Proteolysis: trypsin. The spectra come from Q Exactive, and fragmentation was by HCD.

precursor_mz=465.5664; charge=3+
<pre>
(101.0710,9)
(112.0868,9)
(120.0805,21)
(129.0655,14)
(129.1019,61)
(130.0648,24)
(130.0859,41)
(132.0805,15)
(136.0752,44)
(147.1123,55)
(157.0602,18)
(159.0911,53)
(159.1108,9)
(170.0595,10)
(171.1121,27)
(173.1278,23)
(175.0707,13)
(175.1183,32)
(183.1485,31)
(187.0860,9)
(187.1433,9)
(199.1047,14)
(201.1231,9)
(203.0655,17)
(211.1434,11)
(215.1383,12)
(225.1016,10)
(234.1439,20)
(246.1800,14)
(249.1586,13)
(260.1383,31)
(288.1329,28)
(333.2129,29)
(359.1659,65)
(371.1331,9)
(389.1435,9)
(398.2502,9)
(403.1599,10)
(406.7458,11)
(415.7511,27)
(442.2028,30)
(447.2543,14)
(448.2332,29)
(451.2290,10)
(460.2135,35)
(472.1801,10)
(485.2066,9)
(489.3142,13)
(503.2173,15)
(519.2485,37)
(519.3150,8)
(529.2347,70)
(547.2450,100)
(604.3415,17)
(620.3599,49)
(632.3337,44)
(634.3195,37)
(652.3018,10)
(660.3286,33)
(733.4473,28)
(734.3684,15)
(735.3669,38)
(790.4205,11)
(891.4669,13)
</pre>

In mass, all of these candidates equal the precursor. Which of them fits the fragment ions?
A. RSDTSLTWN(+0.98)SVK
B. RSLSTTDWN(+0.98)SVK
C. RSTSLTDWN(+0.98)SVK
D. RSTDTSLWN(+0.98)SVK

A = RSDTSLTWN(+0.98)SVK. The matched b and y ions number 9 for A, 5 for B, 5 for C and 6 for D.

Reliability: 95%
Fragment annotation:
112.0868,R-NH3 immonium
129.1019,y1-H2O
130.0859,y1-NH3
147.1123,y1
159.0911,W immonium
173.1278,int. SL-CO
175.0707,int. SD-CO
187.1433,int. LT-CO
201.1231,int. SL
203.0655,int. SD
215.1383,int. LT
246.1800,y2
260.1383,int. TW-CO
288.1329,int. TW
333.2129,y3
359.1659,b3
371.1331,int. WN(+0.98)S-H2O
389.1435,int. WN(+0.98)S
403.1599,int. TWN(+0.98)
442.2028,b4-H2O
460.2135,b4
519.2485,a5
529.2347,b5-H2O
547.2450,b5
632.3337,a6
634.3195,y5
660.3286,b6
735.3669,y6